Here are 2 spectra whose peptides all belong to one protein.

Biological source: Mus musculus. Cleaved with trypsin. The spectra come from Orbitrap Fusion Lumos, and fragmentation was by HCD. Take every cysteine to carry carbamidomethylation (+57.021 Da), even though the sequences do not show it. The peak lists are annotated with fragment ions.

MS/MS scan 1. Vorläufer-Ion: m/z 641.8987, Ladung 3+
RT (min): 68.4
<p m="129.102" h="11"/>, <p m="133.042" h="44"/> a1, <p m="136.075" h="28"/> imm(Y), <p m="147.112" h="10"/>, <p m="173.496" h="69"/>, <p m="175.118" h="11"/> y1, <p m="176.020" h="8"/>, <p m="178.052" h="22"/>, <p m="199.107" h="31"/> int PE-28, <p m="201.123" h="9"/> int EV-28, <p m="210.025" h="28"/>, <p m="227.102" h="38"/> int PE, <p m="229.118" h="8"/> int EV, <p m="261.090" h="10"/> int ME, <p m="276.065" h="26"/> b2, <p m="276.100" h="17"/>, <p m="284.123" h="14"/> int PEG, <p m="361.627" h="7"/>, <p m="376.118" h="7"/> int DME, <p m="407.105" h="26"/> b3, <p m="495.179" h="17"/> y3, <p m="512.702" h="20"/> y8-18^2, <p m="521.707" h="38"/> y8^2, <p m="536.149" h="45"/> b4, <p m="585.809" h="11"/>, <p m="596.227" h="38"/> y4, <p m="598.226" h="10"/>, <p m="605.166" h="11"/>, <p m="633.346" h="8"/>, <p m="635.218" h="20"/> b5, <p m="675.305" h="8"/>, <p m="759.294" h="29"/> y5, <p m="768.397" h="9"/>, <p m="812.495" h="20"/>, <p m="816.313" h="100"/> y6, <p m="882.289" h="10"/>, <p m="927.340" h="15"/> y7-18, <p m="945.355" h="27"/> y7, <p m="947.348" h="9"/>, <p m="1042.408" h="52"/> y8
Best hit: CDMEVSCPEGYTCCR
Match confidence: 99%

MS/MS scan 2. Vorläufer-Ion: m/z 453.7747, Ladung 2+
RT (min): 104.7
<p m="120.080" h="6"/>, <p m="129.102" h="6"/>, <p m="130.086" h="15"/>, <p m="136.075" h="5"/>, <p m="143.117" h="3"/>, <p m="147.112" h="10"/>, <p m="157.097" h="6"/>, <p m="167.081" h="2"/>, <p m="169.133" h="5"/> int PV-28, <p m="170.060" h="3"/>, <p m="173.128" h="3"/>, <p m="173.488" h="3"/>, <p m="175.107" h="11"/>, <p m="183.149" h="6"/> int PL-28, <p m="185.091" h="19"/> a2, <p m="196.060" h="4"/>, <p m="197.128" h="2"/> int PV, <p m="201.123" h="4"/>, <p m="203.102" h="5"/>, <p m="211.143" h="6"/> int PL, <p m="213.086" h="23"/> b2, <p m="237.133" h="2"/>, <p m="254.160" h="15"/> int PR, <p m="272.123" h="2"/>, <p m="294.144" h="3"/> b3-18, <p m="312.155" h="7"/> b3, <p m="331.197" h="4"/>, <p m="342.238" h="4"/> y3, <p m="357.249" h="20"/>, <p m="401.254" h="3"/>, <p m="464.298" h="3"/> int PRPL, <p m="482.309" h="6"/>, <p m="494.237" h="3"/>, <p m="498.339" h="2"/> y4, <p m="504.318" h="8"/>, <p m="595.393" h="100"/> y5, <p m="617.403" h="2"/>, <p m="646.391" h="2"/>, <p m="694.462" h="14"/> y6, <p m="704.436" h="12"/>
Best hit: DPVPRPLL
Match confidence: 99%

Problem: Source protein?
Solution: Progranulin (Grn, P28798).

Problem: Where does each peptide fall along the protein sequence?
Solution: CDMEVSCPEGYTCCR (282-296), DPVPRPLL (582-589).

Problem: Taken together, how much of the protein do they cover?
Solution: Together they cover 23 out of 589 residues (4%).